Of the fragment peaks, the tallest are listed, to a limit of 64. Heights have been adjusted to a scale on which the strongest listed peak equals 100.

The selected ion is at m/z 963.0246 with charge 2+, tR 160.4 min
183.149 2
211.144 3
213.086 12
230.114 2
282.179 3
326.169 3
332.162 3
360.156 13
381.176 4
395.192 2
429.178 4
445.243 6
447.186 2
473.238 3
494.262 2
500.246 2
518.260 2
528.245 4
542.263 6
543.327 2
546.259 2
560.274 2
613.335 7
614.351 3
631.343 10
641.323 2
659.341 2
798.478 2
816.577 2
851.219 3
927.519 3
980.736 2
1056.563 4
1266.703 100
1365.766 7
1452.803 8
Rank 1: LPDFSVPLEELAAAVTPR
How sure: 99%
Other candidates: none close
PTMs: none; Calculated mass: 1924.0306 Da; Precursor error: +2.1 ppm; Explained intensity: 82%; Bond coverage: 10 of 17; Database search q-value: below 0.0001
Peak assignments: y_5 at 543.327, y_6 at 614.351, y_8 at 798.478, y_9 at 927.519, y_10 at 1056.563, y_12 at 1266.703, y_13 at 1365.766, y_14 at 1452.803, b_2 at 211.144, b_3 at 326.169, b_4 at 473.238, b_5 at 560.274, b_6 at 659.341, b_5-H2O at 542.263, b_6-H2O at 641.323, a_2 at 183.149, a_4 at 445.243, a_6 at 631.343, int PD at 213.086, int PDF at 360.156, int PDFS at 447.186

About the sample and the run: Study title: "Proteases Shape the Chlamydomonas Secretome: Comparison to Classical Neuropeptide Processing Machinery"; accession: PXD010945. The sample was taken from Chlamydomonas reinhardtii. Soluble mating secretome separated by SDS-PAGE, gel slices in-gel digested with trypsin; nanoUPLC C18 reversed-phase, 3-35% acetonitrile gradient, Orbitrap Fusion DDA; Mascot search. Sample conditions: material: soluble secretome of mating gametes; extract: SDS-PAGE gel slice, tryptic digest. Cleaved with trypsin. Source instrument: Orbitrap Fusion.